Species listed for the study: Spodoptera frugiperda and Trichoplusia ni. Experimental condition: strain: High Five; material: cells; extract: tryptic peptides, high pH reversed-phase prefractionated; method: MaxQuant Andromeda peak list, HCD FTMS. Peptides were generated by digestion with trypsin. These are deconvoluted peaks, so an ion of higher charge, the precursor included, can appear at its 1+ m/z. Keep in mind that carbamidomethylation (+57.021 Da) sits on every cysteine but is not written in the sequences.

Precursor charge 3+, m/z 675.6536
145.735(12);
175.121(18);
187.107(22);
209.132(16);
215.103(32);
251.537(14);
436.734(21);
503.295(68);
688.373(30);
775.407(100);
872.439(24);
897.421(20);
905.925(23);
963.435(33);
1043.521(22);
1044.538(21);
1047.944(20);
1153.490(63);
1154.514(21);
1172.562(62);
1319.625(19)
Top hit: VDVECHIEGGGPSGQSGAIR
Assignment confidence: highly likely
Mods: only the fixed ones
Theoretical neutral mass: 2023.9382 Da
Matched intensity: 78%
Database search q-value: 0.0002
Fragment annotation:
145.735(12) ?;
175.121(18) y1;
187.107(22) a2;
209.132(16) ?;
215.103(32) b2;
251.537(14) ?;
436.734(21) y9 2+;
503.295(68) y5;
688.373(30) y7;
775.407(100) y8;
872.439(24) ?;
897.421(20) y18-NH3 2+;
905.925(23) y18 2+;
963.435(33) y19 2+;
1043.521(22) y12;
1044.538(21) ?;
1047.944(20) ?;
1153.490(63) b11;
1154.514(21) ?;
1172.562(62) y13;
1319.625(19) ?